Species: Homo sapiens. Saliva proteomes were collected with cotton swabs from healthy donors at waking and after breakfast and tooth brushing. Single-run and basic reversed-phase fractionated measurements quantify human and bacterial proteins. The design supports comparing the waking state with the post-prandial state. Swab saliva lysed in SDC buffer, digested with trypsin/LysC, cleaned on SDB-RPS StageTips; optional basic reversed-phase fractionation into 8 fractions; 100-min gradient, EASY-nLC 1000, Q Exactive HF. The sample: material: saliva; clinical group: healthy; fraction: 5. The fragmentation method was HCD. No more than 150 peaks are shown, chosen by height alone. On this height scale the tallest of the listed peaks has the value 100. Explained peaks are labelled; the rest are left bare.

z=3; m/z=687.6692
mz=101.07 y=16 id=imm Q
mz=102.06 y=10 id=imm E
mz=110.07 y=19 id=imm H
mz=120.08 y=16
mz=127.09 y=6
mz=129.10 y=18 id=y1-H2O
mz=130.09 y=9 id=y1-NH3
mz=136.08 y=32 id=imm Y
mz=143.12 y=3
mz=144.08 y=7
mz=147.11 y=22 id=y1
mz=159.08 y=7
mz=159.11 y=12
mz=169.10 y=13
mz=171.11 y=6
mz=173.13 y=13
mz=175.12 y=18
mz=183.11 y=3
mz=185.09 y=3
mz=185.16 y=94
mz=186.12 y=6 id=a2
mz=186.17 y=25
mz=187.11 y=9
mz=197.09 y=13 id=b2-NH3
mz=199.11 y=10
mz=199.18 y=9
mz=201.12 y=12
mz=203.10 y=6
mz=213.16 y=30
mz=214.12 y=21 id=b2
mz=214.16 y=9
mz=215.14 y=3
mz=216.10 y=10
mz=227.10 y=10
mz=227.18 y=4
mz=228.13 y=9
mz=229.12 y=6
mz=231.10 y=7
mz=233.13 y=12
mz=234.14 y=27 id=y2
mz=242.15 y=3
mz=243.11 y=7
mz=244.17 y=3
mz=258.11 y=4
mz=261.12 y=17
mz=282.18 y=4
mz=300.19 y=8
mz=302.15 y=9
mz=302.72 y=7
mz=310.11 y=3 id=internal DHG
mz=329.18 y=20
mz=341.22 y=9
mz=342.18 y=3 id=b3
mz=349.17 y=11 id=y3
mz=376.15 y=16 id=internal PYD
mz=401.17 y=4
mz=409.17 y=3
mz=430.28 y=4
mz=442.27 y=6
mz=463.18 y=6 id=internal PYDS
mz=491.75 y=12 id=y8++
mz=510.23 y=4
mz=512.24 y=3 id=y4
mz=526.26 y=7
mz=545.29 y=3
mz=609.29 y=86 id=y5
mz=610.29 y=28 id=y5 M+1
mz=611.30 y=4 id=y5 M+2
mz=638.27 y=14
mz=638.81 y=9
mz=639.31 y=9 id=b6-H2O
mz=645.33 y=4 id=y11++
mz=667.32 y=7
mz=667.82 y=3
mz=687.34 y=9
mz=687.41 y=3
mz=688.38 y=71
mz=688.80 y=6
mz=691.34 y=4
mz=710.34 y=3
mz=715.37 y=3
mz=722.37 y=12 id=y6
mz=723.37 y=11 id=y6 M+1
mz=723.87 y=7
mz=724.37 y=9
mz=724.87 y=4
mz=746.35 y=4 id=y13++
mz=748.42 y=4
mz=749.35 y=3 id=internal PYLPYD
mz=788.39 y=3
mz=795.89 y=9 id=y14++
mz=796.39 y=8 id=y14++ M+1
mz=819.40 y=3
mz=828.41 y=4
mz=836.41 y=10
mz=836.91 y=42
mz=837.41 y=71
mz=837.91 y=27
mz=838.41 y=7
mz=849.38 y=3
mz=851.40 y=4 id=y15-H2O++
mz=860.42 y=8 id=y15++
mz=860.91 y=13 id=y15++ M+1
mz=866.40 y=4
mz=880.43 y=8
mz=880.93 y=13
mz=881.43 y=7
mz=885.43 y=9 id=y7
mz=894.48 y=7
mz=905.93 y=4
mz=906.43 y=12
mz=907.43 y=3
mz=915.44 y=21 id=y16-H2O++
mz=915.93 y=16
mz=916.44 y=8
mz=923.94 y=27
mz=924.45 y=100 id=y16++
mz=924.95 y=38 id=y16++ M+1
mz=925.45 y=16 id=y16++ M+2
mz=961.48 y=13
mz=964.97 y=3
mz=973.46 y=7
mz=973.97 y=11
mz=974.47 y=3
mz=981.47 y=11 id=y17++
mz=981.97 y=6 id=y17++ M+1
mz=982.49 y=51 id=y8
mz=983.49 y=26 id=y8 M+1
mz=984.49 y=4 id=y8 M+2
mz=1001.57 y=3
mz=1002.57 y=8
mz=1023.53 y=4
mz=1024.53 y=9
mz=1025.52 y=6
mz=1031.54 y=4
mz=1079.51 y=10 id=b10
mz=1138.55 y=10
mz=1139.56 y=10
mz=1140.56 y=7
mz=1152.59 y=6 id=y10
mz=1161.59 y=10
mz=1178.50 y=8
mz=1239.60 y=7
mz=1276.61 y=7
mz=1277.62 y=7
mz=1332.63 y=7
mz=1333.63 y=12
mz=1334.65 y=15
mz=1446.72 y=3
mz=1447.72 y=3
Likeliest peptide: VNQEVSDHGLPYLPYDSK
Certainty: very high
PTMs: none | Calculated mass: 2059.9851 Da | Intensity explained: 40% | Protein: Lactoperoxidase (LPO, P22079) | Neutral mass: 2059.986 Da | Residues the ladder does not order: S6-D7, G9-L10